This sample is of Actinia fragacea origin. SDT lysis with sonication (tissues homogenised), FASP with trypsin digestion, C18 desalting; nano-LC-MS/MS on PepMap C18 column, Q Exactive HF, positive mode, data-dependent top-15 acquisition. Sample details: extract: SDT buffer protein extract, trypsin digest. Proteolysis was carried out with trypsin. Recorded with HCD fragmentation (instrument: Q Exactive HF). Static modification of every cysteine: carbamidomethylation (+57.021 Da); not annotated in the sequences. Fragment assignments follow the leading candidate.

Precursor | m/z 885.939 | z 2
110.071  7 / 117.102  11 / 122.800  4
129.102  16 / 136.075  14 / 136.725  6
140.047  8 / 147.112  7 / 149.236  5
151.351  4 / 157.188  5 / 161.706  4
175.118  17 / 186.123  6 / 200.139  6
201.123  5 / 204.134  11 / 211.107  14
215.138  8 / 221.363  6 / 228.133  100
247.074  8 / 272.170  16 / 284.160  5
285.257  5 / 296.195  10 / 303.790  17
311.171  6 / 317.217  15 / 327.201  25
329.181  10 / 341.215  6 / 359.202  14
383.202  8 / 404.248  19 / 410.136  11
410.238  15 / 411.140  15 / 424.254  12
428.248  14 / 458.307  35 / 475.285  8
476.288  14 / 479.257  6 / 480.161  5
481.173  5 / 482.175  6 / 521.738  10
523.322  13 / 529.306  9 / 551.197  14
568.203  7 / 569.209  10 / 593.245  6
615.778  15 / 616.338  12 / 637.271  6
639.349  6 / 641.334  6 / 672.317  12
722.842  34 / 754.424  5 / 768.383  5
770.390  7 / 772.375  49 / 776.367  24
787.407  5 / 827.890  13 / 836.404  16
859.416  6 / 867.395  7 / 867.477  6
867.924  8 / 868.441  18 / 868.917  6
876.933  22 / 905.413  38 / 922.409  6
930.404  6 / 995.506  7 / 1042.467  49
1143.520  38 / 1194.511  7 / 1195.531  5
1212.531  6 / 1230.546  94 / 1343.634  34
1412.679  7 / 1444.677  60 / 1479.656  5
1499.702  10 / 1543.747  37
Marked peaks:
- y1, 175.12
- y2, 272.17
- y3, 359.20
- y5, 529.31
- y6, 616.34
- y7, 776.37
- y8, 905.41
- y9, 1042.47
- y9 2+, 521.74
- y10, 1143.52
- y11, 1230.55
- y11 2+, 615.78
- y12, 1343.63
- y12 2+, 672.32
- y13, 1444.68
- y13 2+, 722.84
- y14, 1543.75
- y14 2+, 772.38
- y15 2+, 836.40
- b2, 228.13
- b3, 327.20
- b4, 428.25
- b9, 995.51
- b13, 1412.68
- b14, 1499.70
- y11-H2O, 1212.53
- y15-NH3 2+, 827.89
- b2-NH3, 211.11
- b4-H2O, 410.24
- b5-H2O, 523.32
- a2, 200.14
- p-H2O 2+, 876.93
- VT internal, 201.12
- TL internal, 215.14
- QVT-H2O internal, 311.17
- QVT internal, 329.18
- immonium H, 110.07
Suggested sequence: VQVTLSTHECSGLSPR, 0.99
Modified residues: only the fixed ones; Intensity explained: 65%; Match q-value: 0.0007; Protein: 4a-hydroxytetrahydrobiopterin dehydratase (LOC116287585, A0A6P8H3V6); Location: 76-91; Measured neutral mass: 1769.863 Da; Order not fixed by the main ion series: G12-L13